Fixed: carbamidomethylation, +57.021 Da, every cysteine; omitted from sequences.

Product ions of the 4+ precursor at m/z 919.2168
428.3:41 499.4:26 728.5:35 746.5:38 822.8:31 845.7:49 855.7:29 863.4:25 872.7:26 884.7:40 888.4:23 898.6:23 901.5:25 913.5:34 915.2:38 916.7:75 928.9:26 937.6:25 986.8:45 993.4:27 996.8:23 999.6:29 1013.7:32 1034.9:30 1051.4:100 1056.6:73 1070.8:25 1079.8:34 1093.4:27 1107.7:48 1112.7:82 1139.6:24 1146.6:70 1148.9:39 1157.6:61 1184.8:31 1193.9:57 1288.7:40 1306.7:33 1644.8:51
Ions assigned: {"y4": 428.3, "y5 +A": 499.4, "y7 +ND": 728.5, "y9 +GV": 884.7, "y10 +D": 999.6, "y11 +G": 1056.6, "y12 +T": 1157.6, "y13 +M": 1288.7, "b15²⁺": 855.7, "b16²⁺ +F": 928.9, "b17²⁺ +D": 986.8, "b18²⁺ +E": 1051.4, "b19²⁺ +I": 1107.7, "b21²⁺ +TA": 1193.9, "b21-H2O²⁺": 1184.8}
Proposed peptide: VEPSHKSKIVEFLQSFDEITAMTGDGVNDAPALK [0.90]
Modified residues: none
Formula: C162H257N41O54S
Monoisotopic mass: 3672.8345 Da
Precursor mass error: +1.0 ppm
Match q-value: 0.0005
Taxon: Pogona vitticeps

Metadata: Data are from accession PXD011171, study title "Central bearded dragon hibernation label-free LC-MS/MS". The sample analysed here came from Pogona vitticeps. The peptides come from proteins digested with trypsin. Instrument for these spectra: Orbitrap Fusion Lumos. Fragment masses are of low resolution, good to about 0.5 m/z.